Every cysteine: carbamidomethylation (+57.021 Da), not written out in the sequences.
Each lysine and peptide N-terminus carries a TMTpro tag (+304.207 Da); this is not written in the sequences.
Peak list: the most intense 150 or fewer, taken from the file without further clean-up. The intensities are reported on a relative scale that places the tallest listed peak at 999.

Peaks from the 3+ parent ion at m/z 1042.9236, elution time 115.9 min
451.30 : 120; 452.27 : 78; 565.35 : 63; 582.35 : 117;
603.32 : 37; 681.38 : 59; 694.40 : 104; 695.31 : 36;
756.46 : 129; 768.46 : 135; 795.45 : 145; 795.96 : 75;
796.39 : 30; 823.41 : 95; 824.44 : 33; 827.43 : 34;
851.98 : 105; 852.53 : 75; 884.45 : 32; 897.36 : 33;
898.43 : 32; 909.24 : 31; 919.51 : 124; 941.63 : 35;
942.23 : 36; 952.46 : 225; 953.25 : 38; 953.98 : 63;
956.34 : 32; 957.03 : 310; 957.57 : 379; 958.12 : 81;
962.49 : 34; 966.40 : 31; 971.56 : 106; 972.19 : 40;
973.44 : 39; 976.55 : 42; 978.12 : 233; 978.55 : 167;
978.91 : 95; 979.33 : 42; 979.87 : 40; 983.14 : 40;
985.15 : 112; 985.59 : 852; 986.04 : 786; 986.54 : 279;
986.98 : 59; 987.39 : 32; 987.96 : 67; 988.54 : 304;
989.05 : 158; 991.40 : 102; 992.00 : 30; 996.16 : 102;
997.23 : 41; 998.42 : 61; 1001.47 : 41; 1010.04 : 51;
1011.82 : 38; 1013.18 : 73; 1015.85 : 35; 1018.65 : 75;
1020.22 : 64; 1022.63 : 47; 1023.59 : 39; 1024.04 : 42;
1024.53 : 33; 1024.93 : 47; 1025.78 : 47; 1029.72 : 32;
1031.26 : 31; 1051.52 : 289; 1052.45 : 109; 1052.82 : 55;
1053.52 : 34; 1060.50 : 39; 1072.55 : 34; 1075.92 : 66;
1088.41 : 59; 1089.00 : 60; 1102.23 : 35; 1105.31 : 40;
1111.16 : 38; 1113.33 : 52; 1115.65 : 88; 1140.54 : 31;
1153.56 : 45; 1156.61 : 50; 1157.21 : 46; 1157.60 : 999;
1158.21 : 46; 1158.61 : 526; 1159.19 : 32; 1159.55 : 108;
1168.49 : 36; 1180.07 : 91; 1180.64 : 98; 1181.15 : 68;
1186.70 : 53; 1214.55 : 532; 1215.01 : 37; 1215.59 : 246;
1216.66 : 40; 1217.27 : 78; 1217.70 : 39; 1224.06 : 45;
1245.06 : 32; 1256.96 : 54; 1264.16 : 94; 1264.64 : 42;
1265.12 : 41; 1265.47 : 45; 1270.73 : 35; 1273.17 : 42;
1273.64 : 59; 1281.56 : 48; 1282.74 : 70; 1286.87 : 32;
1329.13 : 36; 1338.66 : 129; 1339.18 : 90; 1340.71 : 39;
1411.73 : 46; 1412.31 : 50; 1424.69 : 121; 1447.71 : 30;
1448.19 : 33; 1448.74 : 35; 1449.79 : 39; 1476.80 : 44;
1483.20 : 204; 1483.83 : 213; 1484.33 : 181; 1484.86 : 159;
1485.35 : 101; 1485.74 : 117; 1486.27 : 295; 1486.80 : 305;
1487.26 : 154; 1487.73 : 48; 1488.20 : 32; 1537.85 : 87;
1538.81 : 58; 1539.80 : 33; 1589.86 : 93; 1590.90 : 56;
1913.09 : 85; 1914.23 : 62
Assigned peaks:
  451.30 y1
  582.35 y2
  681.38 y3
  694.40 b3
  695.31 b3 isotope
  768.46 y4
  795.45 a4 or y8^2
  823.41 b4
  824.44 b4 isotope
  851.98 y9^2
  952.46 b5
  957.57 y11^2
  985.59 b11^2
  1051.52 b6
  1052.45 b6 isotope
  1060.50 y6
  1115.65 b13^2
  1140.54 y7-NH3
  1157.60 y7
  1180.64 b14^2
  1214.55 b7
  1217.27 y15^2
  1264.16 b16-H2O^2
  1339.18 b17^2
  1424.69 b9
  1537.85 b10
  1538.81 b10 isotope
  1589.86 y8
  1590.90 y8 isotope
  1913.09 y11
  1914.23 y11 isotope
Match: FLEEEVYPLLKPYESVMK
Confidence in the match: high, 99%
Calculated mass: 3125.7544 Da
Precursor error: -1.7 ppm
Bond coverage: 14 of 17
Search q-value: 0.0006
Organism: Macaca mulatta
Measured neutral mass: 3125.749 Da
Order not shown by the fragments: F1-E3, P8-L9

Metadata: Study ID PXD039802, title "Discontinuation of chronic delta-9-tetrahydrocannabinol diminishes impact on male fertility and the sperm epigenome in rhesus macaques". Material from Macaca mulatta was analysed. Sample conditions: run type: fraction series; material: seminal fluid; mixed conditions: pre-THC, moderate THC, heavy THC and post-discontinuation samples plus pooled reference. Proteins were cut into peptides with trypsin. What were the spectra measured on? Orbitrap Fusion. Fragments were measured at unit resolution, so match them within 0.5 m/z.